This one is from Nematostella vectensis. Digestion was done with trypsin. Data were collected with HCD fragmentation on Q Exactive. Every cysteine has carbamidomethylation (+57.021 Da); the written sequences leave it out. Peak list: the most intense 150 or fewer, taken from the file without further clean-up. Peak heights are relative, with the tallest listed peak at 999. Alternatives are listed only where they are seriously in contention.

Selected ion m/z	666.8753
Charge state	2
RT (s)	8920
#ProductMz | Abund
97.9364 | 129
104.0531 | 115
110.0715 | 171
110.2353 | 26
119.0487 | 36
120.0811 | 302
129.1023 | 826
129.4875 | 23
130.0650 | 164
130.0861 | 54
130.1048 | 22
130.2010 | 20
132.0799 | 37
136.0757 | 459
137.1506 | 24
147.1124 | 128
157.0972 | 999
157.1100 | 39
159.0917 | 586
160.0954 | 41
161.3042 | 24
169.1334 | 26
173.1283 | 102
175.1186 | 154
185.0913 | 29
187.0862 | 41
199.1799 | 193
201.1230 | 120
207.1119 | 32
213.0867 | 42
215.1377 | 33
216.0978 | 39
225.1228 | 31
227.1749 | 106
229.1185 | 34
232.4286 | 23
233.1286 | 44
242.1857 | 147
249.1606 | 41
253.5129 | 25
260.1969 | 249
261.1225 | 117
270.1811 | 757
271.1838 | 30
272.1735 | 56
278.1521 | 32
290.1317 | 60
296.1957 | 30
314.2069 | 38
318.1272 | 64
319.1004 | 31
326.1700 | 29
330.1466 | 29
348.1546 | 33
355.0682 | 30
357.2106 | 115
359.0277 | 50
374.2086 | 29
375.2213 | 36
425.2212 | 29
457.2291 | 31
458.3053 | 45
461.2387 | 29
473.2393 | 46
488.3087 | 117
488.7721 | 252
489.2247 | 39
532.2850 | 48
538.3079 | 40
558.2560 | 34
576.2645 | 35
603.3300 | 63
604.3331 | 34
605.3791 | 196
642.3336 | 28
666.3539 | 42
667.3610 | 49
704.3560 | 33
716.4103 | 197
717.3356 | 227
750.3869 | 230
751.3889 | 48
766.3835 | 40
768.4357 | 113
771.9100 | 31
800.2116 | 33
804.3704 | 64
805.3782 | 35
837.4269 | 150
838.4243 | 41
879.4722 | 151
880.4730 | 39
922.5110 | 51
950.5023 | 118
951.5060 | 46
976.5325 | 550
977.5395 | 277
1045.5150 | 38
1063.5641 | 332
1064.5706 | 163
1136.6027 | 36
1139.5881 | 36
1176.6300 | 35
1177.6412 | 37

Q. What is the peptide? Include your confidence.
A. [Carbamyl]-LISPYLDLDIK [good, 90%]

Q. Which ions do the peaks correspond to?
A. 147.1124 y1, 260.1969 y2, 375.2213 y3, 488.3087 y4, 603.3300 y5, 716.4103 y6, 879.4722 y7, 976.5325 y8, 488.7721 y8++, 1063.5641 y9, 532.2850 y9++, 1176.6300 y10, 157.0972 b1, 270.1811 b2, 357.2106 b3, 130.0861 y1-NH3, 129.1023 a1, 242.1857 a2, 173.1283 int(IS-CO), 185.0913 int(SP), 201.1230 int(IS), 229.1185 int(LD), 233.1286 int(PY-CO), 261.1225 int(PY), 330.1466 int(SPY-H2O), 348.1546 int(SPY), 374.2086 int(PYL), 457.2291 int(LDLD), 461.2387 int(ISPY), 136.0757 Y immonium, 271.1838 b2 iso1, 604.3331 y5 iso1, 880.4730 y7 iso1, 977.5395 y8 iso1, 1064.5706 y9 iso1, 1177.6412 y10 iso1

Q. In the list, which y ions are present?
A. y1, y2, y3, y4, y5, y6, y7, y8, y9 and y10.

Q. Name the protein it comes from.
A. Isocitrate dehydrogenase [NADP] (NEMVEDRAFT_v1g205753, A7S2F7), residues 13 to 23.